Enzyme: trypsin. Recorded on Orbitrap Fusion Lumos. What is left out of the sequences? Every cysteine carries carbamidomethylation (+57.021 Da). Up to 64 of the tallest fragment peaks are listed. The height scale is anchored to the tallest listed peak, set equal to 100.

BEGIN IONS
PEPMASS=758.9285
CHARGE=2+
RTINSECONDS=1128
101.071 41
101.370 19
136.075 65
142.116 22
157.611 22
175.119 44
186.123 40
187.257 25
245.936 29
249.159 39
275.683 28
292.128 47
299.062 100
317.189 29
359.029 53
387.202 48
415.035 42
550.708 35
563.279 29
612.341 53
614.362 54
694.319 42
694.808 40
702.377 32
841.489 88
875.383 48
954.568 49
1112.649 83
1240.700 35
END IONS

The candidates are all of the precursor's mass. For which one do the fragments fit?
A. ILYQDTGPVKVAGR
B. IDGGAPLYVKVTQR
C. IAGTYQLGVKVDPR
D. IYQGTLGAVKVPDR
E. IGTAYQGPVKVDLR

The peptide is IYQGTLGAVKVPDR (D). b and y ions matched to peaks: 2 for A, 2 for B, 4 for C, 9 for D and 2 for E.

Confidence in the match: firm
Matched peaks: immonium Q 101.071; immonium Y 136.075; y1 175.119; a2 249.159; internal YQ 292.128; y3 387.202; b5 563.279; y12-NH3^2 612.341; y5 614.362; y13^2 702.377; y8 841.489; y9 954.568; y11 1112.649; y12 1240.700